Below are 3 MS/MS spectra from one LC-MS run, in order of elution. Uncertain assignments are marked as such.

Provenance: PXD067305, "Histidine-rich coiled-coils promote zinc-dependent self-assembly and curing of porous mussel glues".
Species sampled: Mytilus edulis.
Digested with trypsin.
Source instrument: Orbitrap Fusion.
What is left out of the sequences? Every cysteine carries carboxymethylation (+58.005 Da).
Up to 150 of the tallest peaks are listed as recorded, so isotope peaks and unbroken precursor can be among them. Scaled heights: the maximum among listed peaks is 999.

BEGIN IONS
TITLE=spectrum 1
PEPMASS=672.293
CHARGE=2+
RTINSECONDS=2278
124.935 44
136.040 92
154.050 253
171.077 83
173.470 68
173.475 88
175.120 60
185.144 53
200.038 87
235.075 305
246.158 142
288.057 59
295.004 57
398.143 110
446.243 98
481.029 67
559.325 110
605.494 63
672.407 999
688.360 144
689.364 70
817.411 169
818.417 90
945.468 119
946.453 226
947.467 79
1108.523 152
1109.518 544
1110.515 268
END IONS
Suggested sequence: SM(ox)YEQ(deam)ELAEAR (prob. 99%)
PTMs: oxidation on M2 and deamidation on Q5
Elemental formula: C55H86N14O23S
Theoretical neutral mass: 1342.5711 Da
Share of listed intensity explained: 51%
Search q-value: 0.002
Identified fragments:
1109.518  y9+
235.075  b2+
1110.515  y9+ 13C
946.453  y8+
817.411  y7+
688.360  y6+
246.158  y2+
398.143  b3+
559.325  y5+
446.243  y4+
818.417  y7+ 13C
171.077  b2-CH4SO+
689.364  y6+ 13C
175.120  y1+

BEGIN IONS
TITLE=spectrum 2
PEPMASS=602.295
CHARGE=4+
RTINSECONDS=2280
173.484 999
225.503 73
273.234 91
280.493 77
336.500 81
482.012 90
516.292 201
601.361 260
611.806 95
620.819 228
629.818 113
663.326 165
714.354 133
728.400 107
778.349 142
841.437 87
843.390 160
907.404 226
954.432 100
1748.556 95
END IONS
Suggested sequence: DKNKLEIQN(deam)SSIQEDM(ox)NNLR (prob. 65%); or DKNKLEIQ(deam)NSSIQEDM(ox)NNLR (prob. 15%); or DKN(deam)KLEIQNSSIQEDM(ox)NNLR (prob. 5%)
Identified fragments (top candidate):
620.819  b11-H2O++
907.404  y7+
516.292  y4+
663.326  y5+
778.349  y6+
714.354  y6-CH4SO+
629.818  b11++
728.400  b6+

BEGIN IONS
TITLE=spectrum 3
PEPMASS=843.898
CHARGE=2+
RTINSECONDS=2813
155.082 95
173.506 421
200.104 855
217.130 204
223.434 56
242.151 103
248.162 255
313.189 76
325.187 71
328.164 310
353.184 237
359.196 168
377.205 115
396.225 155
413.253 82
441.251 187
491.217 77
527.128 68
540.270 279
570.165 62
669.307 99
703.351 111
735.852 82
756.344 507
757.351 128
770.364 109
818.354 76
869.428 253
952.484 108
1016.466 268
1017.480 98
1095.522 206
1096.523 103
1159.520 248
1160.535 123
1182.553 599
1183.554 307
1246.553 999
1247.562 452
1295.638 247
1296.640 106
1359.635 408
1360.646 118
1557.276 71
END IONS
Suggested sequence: GAAQLSE(me)M(ox)ISEYETK (prob. 90%)
PTMs: methylation on E7 and oxidation on M8
Elemental formula: C71H115N17O28S
Theoretical neutral mass: 1685.7818 Da
Share of listed intensity explained: 79%
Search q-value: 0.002
Identified fragments:
1246.553  y10+
200.104  b3+
1182.553  y10-CH4SO+
756.344  y6+
1247.562  y10+ 13C
1359.635  y11+
328.164  b4+
1183.554  y10-CH4SO+ 13C
540.270  y4+
1016.466  y8+
248.162  y2+
869.428  y7+
1159.520  y9+
1295.638  y11-CH4SO+
1095.522  y9-CH4SO+
441.251  b5+
359.196  y3-H2O+
757.351  y6+ 13C
1360.646  y11+ 13C
377.205  y3+
1296.640  y11-CH4SO+ 13C
1096.523  y9-CH4SO+ 13C
242.151  internal-QL
669.307  y5+
413.253  a5+
735.852  y12-NH3++
491.217  internal-LSE(me)M(ox)
313.189  internal-AQL